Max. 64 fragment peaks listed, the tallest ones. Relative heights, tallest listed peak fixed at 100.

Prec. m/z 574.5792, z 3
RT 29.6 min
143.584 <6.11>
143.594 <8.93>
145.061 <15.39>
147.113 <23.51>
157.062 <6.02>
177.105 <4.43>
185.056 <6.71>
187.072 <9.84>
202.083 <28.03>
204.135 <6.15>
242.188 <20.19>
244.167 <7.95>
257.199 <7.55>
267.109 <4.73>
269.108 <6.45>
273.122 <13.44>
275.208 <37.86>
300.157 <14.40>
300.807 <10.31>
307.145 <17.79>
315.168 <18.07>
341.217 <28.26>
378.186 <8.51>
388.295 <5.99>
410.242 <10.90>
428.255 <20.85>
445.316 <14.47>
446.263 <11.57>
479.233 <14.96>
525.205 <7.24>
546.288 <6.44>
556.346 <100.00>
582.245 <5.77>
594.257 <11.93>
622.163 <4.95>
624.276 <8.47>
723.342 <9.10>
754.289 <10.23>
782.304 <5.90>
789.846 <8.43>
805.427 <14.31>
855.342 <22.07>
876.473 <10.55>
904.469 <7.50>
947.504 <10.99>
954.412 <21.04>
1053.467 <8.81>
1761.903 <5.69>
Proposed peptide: GSGSNEHVVTC[+57.0215]DTAC[+57.0215]K (confidence 99%)
Chemical formula: C66H108N22O28S2
Calculated monoisotopic mass: 1720.7145 Da
Explained intensity: 27%
Order not fixed by the main ion series: G1-S2, S4-H7
Marked peaks: 145.061 b2+, 147.113 y1+, 202.083 b3+, 307.145 y2+, 378.186 y3+, 479.233 y4+, 594.257 y5+, 754.289 y6+, 855.342 y7+, 954.412 y8+, 1053.467 y9+

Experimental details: Species sampled: Rattus norvegicus. The digesting enzyme was trypsin. Mass spectrometer: Q Exactive. Fragmentation method: HCD.